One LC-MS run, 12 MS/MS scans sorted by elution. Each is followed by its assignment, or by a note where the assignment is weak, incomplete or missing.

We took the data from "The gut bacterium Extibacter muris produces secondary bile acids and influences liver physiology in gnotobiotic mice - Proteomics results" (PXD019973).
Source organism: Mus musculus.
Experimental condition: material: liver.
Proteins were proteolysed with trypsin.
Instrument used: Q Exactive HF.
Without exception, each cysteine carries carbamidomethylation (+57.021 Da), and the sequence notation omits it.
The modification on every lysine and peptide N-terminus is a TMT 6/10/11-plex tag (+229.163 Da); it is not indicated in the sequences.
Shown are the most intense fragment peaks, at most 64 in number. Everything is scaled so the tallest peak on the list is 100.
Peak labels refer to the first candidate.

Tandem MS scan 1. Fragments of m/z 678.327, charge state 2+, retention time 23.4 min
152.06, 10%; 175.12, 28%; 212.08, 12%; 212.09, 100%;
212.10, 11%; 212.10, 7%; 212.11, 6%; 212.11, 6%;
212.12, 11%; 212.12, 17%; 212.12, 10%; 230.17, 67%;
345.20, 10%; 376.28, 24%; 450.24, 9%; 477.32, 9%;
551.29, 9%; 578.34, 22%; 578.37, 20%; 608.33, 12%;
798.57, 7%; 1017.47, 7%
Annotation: none made
Ranking: no confident match

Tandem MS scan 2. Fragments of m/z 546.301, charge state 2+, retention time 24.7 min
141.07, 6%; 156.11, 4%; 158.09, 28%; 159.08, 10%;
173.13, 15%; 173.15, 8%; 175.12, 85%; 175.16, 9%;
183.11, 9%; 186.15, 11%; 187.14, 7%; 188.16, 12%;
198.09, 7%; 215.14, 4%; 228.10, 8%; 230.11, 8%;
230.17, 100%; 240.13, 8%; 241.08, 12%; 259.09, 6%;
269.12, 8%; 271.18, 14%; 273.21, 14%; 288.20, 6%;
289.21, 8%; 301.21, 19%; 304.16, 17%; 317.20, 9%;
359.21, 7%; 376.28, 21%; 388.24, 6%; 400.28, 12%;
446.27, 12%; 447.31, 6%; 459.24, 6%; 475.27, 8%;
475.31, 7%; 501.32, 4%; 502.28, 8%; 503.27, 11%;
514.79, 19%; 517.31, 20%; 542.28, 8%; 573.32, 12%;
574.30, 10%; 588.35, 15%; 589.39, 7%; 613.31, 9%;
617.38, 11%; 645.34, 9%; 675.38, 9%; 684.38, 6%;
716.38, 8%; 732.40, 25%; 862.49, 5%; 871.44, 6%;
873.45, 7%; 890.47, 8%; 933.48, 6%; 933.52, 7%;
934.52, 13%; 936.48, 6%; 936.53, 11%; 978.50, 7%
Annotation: 158.09 = y1-NH3 | 175.12 = y1 | 230.17 = whole tag | 273.21 = a1 | 301.21 = b1 | 304.16 = y2 | 400.28 = b2 | 501.32 = b3
Ranking:
1. AVTSAEER (prob. 75%)

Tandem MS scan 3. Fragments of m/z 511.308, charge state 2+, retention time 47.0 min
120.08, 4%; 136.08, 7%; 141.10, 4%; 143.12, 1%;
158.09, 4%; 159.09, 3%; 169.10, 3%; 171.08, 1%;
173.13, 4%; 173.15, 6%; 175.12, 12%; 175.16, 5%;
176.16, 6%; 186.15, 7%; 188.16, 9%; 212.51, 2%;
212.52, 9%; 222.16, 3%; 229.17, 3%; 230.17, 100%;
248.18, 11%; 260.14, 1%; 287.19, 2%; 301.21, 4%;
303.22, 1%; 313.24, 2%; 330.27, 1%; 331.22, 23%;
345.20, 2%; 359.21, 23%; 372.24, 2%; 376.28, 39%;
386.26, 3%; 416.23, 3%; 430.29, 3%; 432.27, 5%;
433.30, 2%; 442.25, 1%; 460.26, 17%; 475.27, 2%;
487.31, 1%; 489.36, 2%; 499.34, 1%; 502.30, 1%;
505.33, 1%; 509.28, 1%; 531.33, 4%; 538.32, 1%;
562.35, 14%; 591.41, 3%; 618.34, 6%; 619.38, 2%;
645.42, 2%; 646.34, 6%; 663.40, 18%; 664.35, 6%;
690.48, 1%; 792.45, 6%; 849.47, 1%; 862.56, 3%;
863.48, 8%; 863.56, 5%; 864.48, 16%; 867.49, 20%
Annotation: none made
Ranking: no peptide assigned

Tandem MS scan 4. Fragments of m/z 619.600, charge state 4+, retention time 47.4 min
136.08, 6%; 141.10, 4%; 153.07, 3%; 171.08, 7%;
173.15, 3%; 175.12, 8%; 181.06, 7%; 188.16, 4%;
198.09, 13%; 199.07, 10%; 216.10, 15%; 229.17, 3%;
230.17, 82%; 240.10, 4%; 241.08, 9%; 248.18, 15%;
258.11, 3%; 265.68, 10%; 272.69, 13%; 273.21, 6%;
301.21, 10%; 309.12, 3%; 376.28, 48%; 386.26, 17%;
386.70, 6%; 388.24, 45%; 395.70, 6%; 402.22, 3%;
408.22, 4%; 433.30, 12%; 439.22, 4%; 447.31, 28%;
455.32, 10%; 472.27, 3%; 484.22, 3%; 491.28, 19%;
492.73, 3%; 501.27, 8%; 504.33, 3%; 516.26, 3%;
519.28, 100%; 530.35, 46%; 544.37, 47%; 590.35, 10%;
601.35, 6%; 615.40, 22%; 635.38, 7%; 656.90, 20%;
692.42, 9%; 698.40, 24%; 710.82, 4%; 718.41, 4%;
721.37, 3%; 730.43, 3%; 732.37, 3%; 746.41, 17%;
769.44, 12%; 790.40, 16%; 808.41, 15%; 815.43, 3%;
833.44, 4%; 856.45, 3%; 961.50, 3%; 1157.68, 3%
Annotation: none made
Ranking: none found

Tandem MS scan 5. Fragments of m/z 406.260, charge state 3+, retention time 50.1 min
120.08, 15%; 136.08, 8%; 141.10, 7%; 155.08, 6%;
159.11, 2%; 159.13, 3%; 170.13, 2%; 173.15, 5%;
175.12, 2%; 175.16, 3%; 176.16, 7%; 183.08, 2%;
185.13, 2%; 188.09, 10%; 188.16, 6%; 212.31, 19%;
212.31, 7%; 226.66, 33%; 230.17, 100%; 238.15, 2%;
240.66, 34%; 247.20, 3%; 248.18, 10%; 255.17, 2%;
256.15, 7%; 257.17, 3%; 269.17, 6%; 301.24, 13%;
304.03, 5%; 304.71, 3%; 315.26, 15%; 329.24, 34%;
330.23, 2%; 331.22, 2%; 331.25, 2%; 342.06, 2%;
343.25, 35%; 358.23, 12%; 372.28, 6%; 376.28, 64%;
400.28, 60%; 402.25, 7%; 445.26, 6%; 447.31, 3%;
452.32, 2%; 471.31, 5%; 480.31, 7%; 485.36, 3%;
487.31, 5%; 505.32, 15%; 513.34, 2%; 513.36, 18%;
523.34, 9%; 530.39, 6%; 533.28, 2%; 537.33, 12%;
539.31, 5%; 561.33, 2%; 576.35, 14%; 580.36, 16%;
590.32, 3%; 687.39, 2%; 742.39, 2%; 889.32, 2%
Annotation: none made
Ranking: not identified

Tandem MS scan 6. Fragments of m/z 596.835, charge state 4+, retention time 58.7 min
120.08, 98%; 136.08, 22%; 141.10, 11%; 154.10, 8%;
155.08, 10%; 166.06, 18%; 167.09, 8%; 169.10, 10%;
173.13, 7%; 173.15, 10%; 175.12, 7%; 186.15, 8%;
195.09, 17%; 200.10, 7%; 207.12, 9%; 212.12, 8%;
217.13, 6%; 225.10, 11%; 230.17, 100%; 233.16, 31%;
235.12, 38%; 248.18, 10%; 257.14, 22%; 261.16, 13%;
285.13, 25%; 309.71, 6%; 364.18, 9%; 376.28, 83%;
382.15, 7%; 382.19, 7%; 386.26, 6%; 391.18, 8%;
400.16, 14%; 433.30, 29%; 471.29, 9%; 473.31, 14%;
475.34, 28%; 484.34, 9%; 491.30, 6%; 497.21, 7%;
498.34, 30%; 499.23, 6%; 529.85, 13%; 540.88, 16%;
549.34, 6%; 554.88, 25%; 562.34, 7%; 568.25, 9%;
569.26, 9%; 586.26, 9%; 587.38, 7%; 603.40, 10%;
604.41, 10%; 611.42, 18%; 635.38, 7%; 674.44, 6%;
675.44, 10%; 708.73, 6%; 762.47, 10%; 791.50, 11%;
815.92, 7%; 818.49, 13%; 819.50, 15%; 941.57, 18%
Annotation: none made
Ranking: unidentified

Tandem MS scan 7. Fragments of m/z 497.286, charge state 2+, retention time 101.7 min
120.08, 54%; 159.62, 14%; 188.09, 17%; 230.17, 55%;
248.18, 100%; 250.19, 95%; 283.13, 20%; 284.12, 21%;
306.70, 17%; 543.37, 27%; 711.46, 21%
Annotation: none made
Ranking: not identified

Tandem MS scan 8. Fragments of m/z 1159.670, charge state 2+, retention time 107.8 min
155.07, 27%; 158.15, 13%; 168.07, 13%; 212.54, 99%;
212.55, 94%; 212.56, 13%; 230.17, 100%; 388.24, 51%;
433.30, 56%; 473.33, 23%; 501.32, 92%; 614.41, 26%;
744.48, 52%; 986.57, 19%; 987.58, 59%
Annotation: none made
Ranking: no reliable match

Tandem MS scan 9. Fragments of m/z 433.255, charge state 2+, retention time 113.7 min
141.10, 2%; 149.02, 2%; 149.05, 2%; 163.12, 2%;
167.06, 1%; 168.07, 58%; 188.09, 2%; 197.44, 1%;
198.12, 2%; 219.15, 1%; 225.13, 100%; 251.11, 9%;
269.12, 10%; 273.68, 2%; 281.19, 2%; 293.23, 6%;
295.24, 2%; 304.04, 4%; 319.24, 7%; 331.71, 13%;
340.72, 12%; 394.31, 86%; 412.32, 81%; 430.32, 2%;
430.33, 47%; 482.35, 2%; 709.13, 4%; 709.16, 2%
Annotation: none made
Ranking: no confident match

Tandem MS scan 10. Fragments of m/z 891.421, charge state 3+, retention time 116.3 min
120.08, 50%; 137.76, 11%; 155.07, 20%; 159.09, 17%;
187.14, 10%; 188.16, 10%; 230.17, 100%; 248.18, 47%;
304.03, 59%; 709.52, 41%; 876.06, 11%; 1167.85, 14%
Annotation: none made
Ranking: none found

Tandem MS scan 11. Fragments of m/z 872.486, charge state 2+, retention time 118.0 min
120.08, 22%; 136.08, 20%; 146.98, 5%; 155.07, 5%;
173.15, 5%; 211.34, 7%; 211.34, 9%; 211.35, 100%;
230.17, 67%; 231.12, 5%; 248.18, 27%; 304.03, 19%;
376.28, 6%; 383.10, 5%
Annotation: none made
Ranking: no peptide assigned

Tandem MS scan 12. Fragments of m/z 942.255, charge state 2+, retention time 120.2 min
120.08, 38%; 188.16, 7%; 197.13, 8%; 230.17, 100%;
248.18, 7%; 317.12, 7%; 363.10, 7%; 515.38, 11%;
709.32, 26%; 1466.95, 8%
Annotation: none made
Ranking: no peptide assigned